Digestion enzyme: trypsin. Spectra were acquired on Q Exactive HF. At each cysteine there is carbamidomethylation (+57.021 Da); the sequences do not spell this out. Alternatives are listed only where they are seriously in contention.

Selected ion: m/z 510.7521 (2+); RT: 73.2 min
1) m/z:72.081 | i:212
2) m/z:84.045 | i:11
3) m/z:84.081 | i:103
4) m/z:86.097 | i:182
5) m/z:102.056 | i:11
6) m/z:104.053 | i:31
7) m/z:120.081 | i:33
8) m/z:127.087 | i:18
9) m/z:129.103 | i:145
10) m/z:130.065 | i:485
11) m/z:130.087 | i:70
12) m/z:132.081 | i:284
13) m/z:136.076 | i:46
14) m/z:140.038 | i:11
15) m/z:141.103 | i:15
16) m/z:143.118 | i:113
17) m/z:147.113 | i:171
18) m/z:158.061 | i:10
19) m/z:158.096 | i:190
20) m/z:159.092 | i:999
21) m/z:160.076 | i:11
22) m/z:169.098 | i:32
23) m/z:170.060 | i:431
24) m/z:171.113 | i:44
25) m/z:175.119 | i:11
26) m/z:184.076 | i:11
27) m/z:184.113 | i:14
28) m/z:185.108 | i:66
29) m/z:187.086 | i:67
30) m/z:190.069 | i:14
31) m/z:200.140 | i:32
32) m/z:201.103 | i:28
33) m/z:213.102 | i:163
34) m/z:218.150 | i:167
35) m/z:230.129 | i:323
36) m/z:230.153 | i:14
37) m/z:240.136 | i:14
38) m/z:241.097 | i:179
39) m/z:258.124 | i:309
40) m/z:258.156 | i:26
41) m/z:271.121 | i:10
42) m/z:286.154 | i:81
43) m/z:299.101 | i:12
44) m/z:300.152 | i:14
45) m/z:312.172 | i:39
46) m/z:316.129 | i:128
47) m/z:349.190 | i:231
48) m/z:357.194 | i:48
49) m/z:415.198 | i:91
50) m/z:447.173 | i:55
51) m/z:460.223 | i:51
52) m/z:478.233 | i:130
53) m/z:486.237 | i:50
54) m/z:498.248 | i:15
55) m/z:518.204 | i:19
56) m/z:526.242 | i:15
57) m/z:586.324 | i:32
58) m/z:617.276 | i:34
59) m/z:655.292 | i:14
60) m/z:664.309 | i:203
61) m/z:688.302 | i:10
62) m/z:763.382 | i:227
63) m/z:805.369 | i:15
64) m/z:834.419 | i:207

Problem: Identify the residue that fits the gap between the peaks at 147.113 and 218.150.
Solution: The residue mass of alanine (A) is 71.037, which matches the gap of 71.037.

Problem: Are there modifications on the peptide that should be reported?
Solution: Negative.

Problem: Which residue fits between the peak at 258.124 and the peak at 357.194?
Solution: gap=99.070; residue=valine (V); residue mass=99.068

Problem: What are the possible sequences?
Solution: WAVWEMAK
Assignment confidence: 99%
Other candidates: nothing close

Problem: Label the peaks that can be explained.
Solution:
- immonium V, 72.08
- immonium E-H2O, 84.05
- immonium K-NH3, 84.08
- immonium E, 102.06
- immonium M, 104.05
- y1-H2O, 129.10
- y1-NH3, 130.09
- int AV-CO, 143.12
- y1, 147.11
- immonium W, 159.09
- int AV, 171.11
- y2-H2O, 200.14
- y2, 218.15
- a2, 230.13
- b2, 258.12
- int VW, 286.15
- int WE, 316.13
- y3, 349.19
- b3, 357.19
- int VWE, 415.20
- int WEM, 447.17
- y4-H2O, 460.22
- y4, 478.23
- int AVWE, 486.24
- int WEMA, 518.20
- y5, 664.31
- y6, 763.38
- y7, 834.42

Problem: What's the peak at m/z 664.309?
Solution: At m/z 664.309 the ion is y5, which denotes the last 5 residues (WEMAK), charge 1+.

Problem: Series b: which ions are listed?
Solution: b2 and b3.

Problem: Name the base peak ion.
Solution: m/z 159.092 is identified as immonium W, representing the immonium ion of tryptophan.

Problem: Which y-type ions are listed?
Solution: y1, y2, y3, y4, y5, y6 and y7.